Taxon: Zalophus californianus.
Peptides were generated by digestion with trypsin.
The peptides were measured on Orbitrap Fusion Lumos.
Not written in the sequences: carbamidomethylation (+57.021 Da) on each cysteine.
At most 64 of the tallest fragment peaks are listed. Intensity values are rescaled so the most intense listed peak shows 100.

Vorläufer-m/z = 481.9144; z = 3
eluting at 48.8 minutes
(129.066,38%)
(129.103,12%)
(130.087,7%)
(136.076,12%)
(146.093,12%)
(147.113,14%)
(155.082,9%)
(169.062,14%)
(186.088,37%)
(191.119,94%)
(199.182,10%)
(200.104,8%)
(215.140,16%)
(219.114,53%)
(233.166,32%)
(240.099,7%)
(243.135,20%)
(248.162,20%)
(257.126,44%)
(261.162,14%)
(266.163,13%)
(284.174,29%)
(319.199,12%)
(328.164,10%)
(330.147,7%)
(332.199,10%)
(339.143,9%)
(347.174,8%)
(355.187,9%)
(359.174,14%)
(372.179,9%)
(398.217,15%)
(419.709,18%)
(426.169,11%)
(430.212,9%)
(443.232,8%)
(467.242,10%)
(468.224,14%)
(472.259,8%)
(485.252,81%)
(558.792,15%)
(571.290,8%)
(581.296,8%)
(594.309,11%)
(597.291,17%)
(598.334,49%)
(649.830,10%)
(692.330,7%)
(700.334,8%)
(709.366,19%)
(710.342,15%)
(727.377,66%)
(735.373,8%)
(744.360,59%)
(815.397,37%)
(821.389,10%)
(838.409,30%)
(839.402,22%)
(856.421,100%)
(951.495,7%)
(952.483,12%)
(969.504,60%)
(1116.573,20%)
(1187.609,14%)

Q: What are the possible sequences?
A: AGQAFLEELSNHK
Estimated confidence: 0.99
Also possible: none close

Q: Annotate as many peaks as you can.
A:
  856.421 y(7)
  485.252 y(4)
  727.377 y(6)
  969.504 y(8)
  598.334 y(5)
  257.126 b(3)
  129.066 b(2)
  186.088 GQ internal
  233.166 FL-CO internal
  838.409 y(7)-H2O
  284.174 y(2)
  1116.573 y(9)
  243.135 LE internal
  709.366 y(6)-H2O
  419.709 y(7)-H2O++
  215.140 LE-CO internal
  398.217 y(3)
  558.792 y(9)++
  147.113 y(1)
  1187.609 y(10)
  468.224 y(4)-NH3
  261.162 FL internal
  266.163 y(2)-H2O
  952.483 y(8)-NH3
  129.103 y(1)-H2O
  594.309 y(10)++
  649.830 y(11)-NH3++
  328.164 b(4)
  332.199 AFL internal
  467.242 y(4)-H2O
  372.179 LEE internal
  355.187 y(6)-H2O++
  339.143 SNH internal
  347.174 QAF internal
  700.334 b(7)-NH3
  571.290 b(6)-NH3
  200.104 QA internal
  130.087 y(1)-NH3
  951.495 y(8)-H2O
  240.099 b(3)-NH3
Likely also present: FAFDYATK, charge 2, m/z 481.74; its peaks: b(2) 219.114, y(2) 248.162, y(3) 319.199, y(5) 597.291, y(6) 744.360, y(7) 815.397